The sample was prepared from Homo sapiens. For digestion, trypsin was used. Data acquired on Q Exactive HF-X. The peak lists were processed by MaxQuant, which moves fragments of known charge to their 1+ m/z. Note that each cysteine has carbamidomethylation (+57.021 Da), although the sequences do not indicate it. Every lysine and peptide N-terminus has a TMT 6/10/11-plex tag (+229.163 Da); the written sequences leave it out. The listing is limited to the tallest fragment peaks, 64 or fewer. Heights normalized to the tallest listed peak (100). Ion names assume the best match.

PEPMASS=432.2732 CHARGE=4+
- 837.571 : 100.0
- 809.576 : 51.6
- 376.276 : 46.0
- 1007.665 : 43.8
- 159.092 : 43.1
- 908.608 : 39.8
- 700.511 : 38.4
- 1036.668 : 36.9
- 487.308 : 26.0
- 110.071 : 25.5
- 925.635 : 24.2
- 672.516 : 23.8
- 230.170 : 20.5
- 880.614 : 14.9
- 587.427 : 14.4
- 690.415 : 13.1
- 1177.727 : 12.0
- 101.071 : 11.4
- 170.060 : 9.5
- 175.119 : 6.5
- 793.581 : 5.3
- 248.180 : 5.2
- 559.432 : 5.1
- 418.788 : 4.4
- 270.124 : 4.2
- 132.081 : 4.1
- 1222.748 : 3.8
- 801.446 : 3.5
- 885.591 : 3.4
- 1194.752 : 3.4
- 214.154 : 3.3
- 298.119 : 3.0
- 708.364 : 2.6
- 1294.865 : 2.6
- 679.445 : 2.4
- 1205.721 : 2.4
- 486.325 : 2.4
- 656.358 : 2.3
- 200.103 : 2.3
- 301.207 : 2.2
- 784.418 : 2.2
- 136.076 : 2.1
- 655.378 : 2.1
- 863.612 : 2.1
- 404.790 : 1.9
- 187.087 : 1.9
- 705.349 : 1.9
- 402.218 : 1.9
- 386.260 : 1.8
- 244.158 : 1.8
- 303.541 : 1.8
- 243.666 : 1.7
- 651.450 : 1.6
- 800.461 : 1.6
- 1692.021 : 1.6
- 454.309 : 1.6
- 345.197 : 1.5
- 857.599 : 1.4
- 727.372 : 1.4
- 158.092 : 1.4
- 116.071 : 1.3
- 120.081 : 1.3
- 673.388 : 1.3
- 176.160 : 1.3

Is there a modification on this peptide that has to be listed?
Nope.

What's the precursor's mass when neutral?
It is 1725.064 Da, since (m/z − 1.00728) × 4 gives that value.

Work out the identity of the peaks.
| m/z | ion |
|---|---|
| 101.071 | imm(Q) |
| 110.071 | imm(H) |
| 159.092 | imm(W) |
| 200.103 | internal-AQ |
| 230.170 | cleaved tag |
| 244.158 | y2-NH3^2 |
| 303.541 | b4^3 |
| 376.276 | y1 |
| 486.325 | y2-H2O |
| 487.308 | y2-NH3 |
| 559.432 | a1 |
| 587.427 | b1 |
| 672.516 | a2 |
| 673.388 | y3-NH3 |
| 690.415 | y3 |
| 700.511 | b2 |
| 800.461 | y4-H2O |
| 801.446 | y4-NH3 |
| 809.576 | a3 |
| 837.571 | b3 |
| 880.614 | a4 |
| 908.608 | b4 |
| 1036.668 | b5 |
| 1194.752 | a6 |
| 1205.721 | b6-NH3 |
| 1222.748 | b6 |

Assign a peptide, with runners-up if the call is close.
KIHAQWQK, 0.99